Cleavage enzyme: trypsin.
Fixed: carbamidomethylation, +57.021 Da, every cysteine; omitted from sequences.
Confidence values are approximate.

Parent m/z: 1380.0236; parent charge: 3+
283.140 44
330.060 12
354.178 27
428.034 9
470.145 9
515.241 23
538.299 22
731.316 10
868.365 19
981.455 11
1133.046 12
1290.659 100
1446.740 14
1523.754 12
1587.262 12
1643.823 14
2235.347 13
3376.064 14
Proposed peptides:
#1 TDVPQGAAILGAISGAHHVHQMAEHYGVPVILHTDHCAK - 60%
Neutral mass: 4137.049 Da
Peak labels:
283.140 44 int(PQG)
330.060 12 n/a
354.178 27 int(PQGA)
428.034 9 n/a
470.145 9 n/a
515.241 23 y4
538.299 22 int(PQGAAI)
731.316 10 y6
868.365 19 y7
981.455 11 y8
1133.046 12 n/a
1290.659 100 y11
1446.740 14 y13
1523.754 12 n/a
1587.262 12 n/a
1643.823 14 n/a
2235.347 13 n/a
3376.064 14 n/a